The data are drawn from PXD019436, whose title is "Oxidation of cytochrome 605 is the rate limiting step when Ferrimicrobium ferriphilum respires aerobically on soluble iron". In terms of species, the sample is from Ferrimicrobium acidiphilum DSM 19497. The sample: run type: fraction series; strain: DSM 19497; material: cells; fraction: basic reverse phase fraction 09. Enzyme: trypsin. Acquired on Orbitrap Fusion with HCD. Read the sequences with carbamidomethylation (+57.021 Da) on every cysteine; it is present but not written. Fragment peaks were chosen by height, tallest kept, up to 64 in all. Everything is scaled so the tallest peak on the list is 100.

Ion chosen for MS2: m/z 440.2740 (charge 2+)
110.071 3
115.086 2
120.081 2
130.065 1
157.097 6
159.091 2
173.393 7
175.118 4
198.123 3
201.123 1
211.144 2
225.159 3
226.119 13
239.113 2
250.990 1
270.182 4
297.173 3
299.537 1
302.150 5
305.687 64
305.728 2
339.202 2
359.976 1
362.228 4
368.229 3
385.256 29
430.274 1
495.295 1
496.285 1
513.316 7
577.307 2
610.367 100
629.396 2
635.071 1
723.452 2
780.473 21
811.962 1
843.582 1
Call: VGLPQPLR
Match confidence: 0.99
Also possible: none close
Modified residues: none; Formula: C40H70N12O10; Calculated monoisotopic mass: 878.5338 Da; Error: -0.4 ppm; Bonds covered: 6 of 7; Protein: Transcriptional regulator MraZ (mraZ, A0A0D8FWL5); Protein positions: 105-112; Protein's organism: Ferrimicrobium acidiphilum; Measured neutral mass: 878.533 Da
Peak assignments: y5 at 610.367, y5 2+ at 305.687, y3 at 385.256, y7 at 780.473, internal PQ at 226.119, y4 at 513.316, b2 at 157.097, y1 at 175.118, y6 2+ at 362.228, b3 at 270.182, y3-NH3 at 368.229, y5-NH3 2+ at 297.173, internal PQ-CO at 198.123, internal LPQ at 339.202, y6 at 723.452, internal LP at 211.144, y4-NH3 at 496.285, b5 at 495.295